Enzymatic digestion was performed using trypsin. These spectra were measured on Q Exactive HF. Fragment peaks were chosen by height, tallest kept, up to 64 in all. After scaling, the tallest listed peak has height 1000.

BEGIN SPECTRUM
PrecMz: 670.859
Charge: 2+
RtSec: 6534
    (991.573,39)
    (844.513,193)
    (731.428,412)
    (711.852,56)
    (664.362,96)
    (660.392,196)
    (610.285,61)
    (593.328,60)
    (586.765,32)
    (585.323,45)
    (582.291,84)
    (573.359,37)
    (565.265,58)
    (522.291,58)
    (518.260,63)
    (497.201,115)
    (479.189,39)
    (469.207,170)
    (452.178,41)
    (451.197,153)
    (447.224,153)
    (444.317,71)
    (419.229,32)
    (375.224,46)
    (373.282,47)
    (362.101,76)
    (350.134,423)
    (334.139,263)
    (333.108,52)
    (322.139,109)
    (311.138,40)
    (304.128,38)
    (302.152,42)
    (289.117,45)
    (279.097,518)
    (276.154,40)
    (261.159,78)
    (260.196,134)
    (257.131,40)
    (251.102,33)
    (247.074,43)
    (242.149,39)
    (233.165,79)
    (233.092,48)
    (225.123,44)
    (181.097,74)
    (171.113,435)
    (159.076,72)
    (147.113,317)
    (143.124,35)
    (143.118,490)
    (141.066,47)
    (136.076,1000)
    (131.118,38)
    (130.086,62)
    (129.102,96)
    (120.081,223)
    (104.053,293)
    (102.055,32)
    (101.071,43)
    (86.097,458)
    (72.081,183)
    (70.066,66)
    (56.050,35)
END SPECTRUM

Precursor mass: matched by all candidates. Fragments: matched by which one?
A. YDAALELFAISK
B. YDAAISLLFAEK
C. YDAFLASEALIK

Answer: C (YDAFLASEALIK). Series b and y, matched ions: 4 for A, 5 for B and 13 for C.

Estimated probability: 99%
Peaks accounted for: 86.097 [L/I immonium], 102.055 [E immonium], 120.081 [F immonium], 129.102 [y(1)-H2O], 130.086 [y(1)-NH3], 136.076 [Y immonium], 141.066 [int(AS-H2O)], 147.113 [y(1)], 159.076 [int(AS)], 233.165 [int(FL-CO)], 251.102 [a(2)], 260.196 [y(2)], 261.159 [int(FL)], 279.097 [b(2)], 322.139 [a(3)], 334.139 [int(DAF)], 350.134 [b(3)], 373.282 [y(3)], 419.229 [int(FLAS)], 444.317 [y(4)], 447.224 [int(DAFL)], 469.207 [a(4)], 479.189 [b(4)-H2O], 497.201 [b(4)], 573.359 [y(5)], 582.291 [a(5)], 610.285 [b(5)], 660.392 [y(6)], 731.428 [y(7)], 844.513 [y(8)], 991.573 [y(9)]
Probably mixed in: AVMDDFAAFVEK, charge 2, m/z 671.82; its peaks: 171.113 [b(2)], 276.154 [y(2)], 302.152 [b(3)], 375.224 [y(3)], 522.291 [y(4)], 593.328 [y(5)], 664.362 [y(6)]